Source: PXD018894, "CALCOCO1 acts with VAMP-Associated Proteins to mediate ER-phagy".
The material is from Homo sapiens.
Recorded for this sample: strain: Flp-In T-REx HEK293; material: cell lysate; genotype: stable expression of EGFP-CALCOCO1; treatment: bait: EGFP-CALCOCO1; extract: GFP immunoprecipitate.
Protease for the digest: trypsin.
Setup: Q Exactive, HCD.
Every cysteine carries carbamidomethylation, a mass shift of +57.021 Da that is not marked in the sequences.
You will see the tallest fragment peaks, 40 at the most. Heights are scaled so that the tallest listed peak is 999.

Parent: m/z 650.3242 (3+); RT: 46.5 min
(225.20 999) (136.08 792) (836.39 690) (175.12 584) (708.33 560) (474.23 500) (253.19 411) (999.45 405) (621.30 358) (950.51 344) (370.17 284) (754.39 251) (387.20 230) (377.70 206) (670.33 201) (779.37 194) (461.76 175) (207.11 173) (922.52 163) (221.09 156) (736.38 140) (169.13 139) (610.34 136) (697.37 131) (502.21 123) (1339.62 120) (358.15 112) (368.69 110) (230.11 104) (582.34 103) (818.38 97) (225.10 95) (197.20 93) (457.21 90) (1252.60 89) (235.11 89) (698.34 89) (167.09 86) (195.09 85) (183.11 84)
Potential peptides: {"[Delta:H(2)C(2)]-ILYGHSGPVYGASFSPDR": 0.85, "none of these": 0.15}
PTMs: an acetaldehyde adduct on the N-terminus
Error: +1.5 ppm
Matched intensity: 90%
Backbone bonds with an ion: 12 of 17
Source protein: Transcription initiation factor TFIID subunit 5 (TAF5, Q15542)
Residues: 538-555
Protein's organism: Homo sapiens
Assigned peaks:
(225.20 999)[a_2] (136.08 792)[imm. Y] (836.39 690)[y_8] (175.12 584)[y_1] (708.33 560)[y_6] (474.23 500)[y_4] (253.19 411)[b_2] (999.45 405)[y_9] (621.30 358)[y_5] (950.51 344)[b_9] (370.17 284)[y_3-NH3] (754.39 251)[b_7] (387.20 230)[y_3] (377.70 206)[b_7++] (670.33 201)[none] (779.37 194)[y_7] (461.76 175)[none] (207.11 173)[int(SF-CO)] (922.52 163)[a_9] (221.09 156)[int(YG)] (736.38 140)[b_7-H2O] (169.13 139)[none] (610.34 136)[b_5] (697.37 131)[b_6] (502.21 123)[none] (1339.62 120)[y_13] (358.15 112)[int(YGH)] (368.69 110)[b_7-H2O++] (230.11 104)[none] (582.34 103)[a_5] (818.38 97)[y_8-H2O] (225.10 95)[int(HS)] (197.20 93)[none] (457.21 90)[y_4-NH3] (1252.60 89)[y_12] (235.11 89)[int(SF)] (698.34 89)[none] (167.09 86)[int(GH-CO)] (195.09 85)[int(GH)] (183.11 84)[none]